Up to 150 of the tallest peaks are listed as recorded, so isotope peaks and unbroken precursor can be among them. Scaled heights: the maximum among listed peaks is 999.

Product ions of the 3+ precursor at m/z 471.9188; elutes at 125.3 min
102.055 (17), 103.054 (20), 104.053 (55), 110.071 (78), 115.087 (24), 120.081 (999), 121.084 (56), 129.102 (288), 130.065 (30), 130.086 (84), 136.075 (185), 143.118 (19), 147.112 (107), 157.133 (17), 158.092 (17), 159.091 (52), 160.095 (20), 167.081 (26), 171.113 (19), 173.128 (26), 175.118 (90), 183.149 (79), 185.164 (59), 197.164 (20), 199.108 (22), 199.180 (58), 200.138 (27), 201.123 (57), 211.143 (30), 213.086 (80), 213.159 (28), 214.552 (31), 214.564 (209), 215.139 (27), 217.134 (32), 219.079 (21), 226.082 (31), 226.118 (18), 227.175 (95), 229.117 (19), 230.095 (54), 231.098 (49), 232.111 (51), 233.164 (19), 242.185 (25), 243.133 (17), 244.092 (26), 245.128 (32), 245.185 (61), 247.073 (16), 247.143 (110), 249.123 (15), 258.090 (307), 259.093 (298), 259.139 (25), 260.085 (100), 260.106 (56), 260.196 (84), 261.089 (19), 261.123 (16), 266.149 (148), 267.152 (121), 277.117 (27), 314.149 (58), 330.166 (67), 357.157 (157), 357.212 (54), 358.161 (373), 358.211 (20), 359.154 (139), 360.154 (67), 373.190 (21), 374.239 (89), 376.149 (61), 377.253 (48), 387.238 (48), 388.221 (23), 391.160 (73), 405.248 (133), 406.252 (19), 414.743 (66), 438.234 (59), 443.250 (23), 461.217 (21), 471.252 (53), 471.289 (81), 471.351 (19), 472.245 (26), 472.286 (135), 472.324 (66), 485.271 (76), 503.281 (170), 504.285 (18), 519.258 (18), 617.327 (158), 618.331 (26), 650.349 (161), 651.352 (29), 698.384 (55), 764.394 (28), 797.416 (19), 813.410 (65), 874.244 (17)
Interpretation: KIYPDFFENLK [near certain, 99%]
Monoisotopic mass: 1412.7340 Da
Precursor mass error: +0.4 ppm
Matched intensity: 41%
Cleavages seen: 8 of 10
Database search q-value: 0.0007
Residues the ladder does not order: K1-I2, P4-D5
Annotated peaks: imm(F) (120.08), y1-H2O (129.10), imm(Y) (136.08), y4 (503.28), y5 (650.35), b5 (617.33), b3 (405.25), y1 (147.11), y3 (374.24), y2 (260.20), y1-NH3 (130.09), b4-NH3 (485.27), internal FEN (391.16), internal PDF (360.15), internal YPD (376.15), imm(F) isotope (121.08), y3-NH3 (357.21), a3 (377.25), b3-H2O (387.24), y5 isotope (651.35), b6 (764.39), b5 isotope (618.33), b2 (242.19), b3-NH3 (388.22), y6 (797.42), b3 isotope (406.25), y4 isotope (504.29), imm(E) (102.06)

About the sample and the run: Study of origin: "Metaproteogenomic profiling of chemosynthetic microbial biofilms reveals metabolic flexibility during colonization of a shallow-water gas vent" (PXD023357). Recorded for this sample: organism: microbial mat metagenome (Epsilon- and Gammaproteobacteria); material: filamentous microbial biofilm; setting: shallow-water marine gas vent, about 3 m depth; extract: total protein, Laemmli buffer and urea, in-gel trypsin digest; method: label-free nanoLC-MS/MS, C18, Q Exactive HF, data-dependent acquisition. Proteins were proteolysed with trypsin.